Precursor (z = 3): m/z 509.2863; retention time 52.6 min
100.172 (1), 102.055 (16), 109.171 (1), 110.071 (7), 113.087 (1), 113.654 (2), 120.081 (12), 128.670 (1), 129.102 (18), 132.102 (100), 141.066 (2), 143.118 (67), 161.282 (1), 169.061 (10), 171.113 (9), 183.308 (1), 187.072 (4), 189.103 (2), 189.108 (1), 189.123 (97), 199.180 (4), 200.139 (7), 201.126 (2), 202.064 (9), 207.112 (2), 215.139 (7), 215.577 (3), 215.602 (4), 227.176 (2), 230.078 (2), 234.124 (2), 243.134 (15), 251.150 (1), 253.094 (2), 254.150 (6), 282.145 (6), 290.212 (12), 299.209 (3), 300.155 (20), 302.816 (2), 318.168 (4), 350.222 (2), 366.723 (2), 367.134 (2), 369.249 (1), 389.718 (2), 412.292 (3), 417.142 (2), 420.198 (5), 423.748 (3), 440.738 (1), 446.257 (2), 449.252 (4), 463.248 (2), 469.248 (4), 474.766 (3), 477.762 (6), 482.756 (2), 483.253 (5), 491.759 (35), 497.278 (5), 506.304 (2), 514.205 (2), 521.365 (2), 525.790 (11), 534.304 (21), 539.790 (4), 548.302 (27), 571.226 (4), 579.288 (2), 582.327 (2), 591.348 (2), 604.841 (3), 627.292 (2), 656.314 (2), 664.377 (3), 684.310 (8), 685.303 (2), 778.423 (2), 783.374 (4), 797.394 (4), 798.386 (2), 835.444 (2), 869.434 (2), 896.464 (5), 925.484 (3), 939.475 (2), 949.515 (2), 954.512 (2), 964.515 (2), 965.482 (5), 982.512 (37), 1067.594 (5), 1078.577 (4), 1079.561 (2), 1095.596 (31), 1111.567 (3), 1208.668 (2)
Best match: AKVIHDNFGIIEGL
Chance of being right: 99%
Error: +4.6 ppm
Share of listed intensity explained: 64%
Bond coverage: 11 of 13
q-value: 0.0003
Protein: Glyceraldehyde-3-phosphate dehydrogenase (D7RF66)
Location: 159-172
Measured neutral mass: 1524.837 Da
Peak identities: 102.055 imm E, 110.071 imm H, 120.081 imm F, 132.102 y1, 169.061 internal EG-H2O, 171.113 y2-H2O, 187.072 internal EG, 189.123 y2, 199.180 internal II-CO, 200.139 b2, 215.139 internal IE-CO, 227.176 internal II, 230.078 internal DN, 243.134 internal IE, 251.150 internal IH, 253.094 internal HD, 299.209 b3, 300.155 y3-H2O, 318.168 y3, 350.222 internal VIH, 367.134 internal HDN, 389.718 b7++, 412.292 b4, 463.248 b8++, 482.756 b9-H2O++, 491.759 b9++, 514.205 internal HDNF, 539.790 b10-NH3++, 548.302 b10++, 604.841 b11++, 664.377 b6, 778.423 b7, 925.484 b8, 954.512 a9, 965.482 b9-NH3, 982.512 b9, 1067.594 a10, 1078.577 b10-NH3, 1095.596 b10, 1208.668 b11

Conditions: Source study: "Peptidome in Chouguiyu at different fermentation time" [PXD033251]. The sample comes from Siniperca chuatsi. Digestion: none; peptides measured without protease treatment. Spectra were acquired by HCD fragmentation; the instrument was Q Exactive HF.